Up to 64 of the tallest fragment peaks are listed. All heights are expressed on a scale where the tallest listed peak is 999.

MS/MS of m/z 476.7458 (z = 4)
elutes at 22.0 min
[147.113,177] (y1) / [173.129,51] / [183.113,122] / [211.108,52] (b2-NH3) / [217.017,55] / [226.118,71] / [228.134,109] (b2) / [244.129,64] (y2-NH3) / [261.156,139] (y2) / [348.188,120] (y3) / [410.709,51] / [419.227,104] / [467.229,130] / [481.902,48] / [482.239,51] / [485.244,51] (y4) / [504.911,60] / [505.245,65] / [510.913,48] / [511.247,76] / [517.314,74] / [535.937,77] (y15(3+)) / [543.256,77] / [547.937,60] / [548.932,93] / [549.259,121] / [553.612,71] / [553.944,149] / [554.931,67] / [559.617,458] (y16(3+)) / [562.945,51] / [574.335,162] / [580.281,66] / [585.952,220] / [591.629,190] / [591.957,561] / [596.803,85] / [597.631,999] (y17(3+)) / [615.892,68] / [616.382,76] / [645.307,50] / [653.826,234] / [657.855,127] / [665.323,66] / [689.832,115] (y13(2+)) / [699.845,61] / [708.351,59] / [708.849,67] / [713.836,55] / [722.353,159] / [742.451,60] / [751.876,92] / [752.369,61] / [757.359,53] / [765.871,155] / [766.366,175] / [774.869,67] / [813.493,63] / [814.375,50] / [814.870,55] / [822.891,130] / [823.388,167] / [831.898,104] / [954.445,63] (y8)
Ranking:
1) INAARPGGGRPGWEHSNK | high
Mods: none; Molecular formula: C81H126N30O24; Error: -1.1 ppm; Intensity explained: 32%; Backbone bonds with an ion: 9 of 17; Source protein: E3 ubiquitin-protein ligase RBBP6 (Rbbp6, P97868); Protein positions: 494-511; Precursor neutral mass: 1902.954 Da; Residues the ladder does not order: A4-R5, P6-R10, P11-E14

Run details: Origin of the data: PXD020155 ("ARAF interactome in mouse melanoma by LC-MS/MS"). This one is from Mus musculus. Sample details: strain: NRAS-mutated mouse melanoma cells; material: cultured melanoma cells; medium: HAM F-12 with 10% fetal bovine serum; extract: anti-ARAF immunoprecipitation, on-bead tryptic digest. Enzymatic digestion was performed using trypsin. Spectra were recorded on Q Exactive HF-X using HCD fragmentation.